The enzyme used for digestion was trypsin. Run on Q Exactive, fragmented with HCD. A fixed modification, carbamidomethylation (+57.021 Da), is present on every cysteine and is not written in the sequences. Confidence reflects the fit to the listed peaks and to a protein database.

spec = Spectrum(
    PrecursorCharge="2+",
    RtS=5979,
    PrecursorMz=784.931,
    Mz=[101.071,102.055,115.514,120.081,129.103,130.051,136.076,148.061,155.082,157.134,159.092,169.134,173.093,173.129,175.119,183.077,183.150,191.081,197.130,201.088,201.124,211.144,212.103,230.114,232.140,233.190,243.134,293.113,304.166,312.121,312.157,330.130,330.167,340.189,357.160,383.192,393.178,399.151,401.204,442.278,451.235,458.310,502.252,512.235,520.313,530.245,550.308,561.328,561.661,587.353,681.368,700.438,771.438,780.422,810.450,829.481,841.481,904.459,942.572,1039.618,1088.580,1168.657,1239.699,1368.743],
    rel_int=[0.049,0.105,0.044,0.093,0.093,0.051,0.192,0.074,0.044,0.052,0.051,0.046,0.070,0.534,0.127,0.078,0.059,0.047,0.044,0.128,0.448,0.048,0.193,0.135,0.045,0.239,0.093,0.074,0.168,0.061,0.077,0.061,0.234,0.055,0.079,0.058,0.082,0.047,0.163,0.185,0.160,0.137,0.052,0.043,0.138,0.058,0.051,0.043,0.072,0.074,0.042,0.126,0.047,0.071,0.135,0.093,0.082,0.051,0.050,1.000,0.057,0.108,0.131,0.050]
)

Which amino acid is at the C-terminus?
Arginine, R.

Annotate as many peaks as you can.
175.119 y1, 458.310 y4, 587.353 y5, 700.438 y6, 829.481 y7, 942.572 y8, 1039.618 y9, 520.313 y9++, 1168.657 y10, 1239.699 y11, 1368.743 y12, 201.124 b2, 330.167 b3, 401.204 b4, 530.245 b5, 312.157 b3-H2O, 383.192 b4-H2O, 512.235 b5-H2O, 173.129 a2, 502.252 a5, 173.093 int EA-CO, 183.077 int EA-H2O, 183.150 int PL-CO, 201.088 int EA, 211.144 int PL, 243.134 int LE, 312.121 int EAE-H2O, 330.130 int EAE, 340.189 int EPL, 102.055 imm(E)

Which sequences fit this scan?
SLEAEPLELEGLIR (near certain, 99%)

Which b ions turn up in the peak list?
b2, b3, b4 and b5.

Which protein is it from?
S1 motif domain-containing protein (AXG93_4080s1040, A0A176VUZ3), residues 213 to 226.

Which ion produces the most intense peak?
The ion at m/z 1039.618 is y9, corresponding to the last 9 residues (PLELEGLIR), charge 1+.